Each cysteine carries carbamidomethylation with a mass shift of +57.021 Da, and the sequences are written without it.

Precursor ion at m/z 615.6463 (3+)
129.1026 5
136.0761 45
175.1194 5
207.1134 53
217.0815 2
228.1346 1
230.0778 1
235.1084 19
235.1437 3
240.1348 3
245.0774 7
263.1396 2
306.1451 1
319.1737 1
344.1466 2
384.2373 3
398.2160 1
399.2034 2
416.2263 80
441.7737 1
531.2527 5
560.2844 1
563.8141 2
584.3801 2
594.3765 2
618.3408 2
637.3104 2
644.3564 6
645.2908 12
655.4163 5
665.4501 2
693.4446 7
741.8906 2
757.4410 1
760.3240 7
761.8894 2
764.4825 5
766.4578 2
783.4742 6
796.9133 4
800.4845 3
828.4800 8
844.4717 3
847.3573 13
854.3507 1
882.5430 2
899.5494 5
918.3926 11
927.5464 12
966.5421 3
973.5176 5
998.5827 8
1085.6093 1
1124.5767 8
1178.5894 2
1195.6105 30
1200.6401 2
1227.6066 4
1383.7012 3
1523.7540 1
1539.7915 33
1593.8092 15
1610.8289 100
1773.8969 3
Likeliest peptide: AYAGVRPLVASDNDPSGR [99%]
Error: -0.3 ppm
Cleavages seen: 15 of 17
Neutral mass: 1843.917 Da
Order not shown by the fragments: P7-L8, S16-G17
Fragment assignments:
| m/z | ion |
|---|---|
| 1610.8289 | y16 |
| 416.2263 | y4 |
| 207.1134 | a2 |
| 136.0761 | Y immonium |
| 1539.7915 | y15 |
| 235.1084 | b2 |
| 1593.8092 | y16-NH3 |
| 847.3573 | y8 |
| 927.5464 | b9 |
| 645.2908 | y6 |
| 918.3926 | y9 |
| 828.4800 | b8 |
| 998.5827 | b10 |
| 760.3240 | y7 |
| 531.2527 | y5 |
| 899.5494 | a9 |
| 175.1194 | y1 |
| 1227.6066 | y12 |
| 796.9133 | y16-H2O++ |
| 1383.7012 | y13 |
| 384.2373 | int AGVR |
| 1773.8969 | y17 |
| 800.4845 | a8 |
| 618.3408 | b6 |
| 761.8894 | y15-NH3++ |
| 399.2034 | y4-NH3 |
| 741.8906 | y14++ |
| 1200.6401 | b12 |
| 319.1737 | y3 |
| 306.1451 | b3 |
| 230.0778 | int DN |
| 228.1346 | int AGV |
| 1085.6093 | b11 |
| 398.2160 | y4-H2O |

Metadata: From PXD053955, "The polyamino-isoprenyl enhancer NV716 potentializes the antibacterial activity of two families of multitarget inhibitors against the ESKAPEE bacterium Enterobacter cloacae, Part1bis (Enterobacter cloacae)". Sample: Enterobacter cloacae. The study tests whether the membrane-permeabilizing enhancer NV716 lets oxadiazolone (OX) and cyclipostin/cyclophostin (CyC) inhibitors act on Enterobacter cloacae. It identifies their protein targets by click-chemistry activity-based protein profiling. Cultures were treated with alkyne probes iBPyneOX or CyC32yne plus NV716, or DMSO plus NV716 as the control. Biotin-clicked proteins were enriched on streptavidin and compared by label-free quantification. Conditions of this sample: strain: ATCC 23355; material: cell lysate; extract: streptavidin enrichment of click-labelled proteins. Protease: trypsin. Instrument for these spectra: Q Exactive Plus. Peaks come from MaxQuant's processed lists, in which most multiply charged fragments are given as 1+.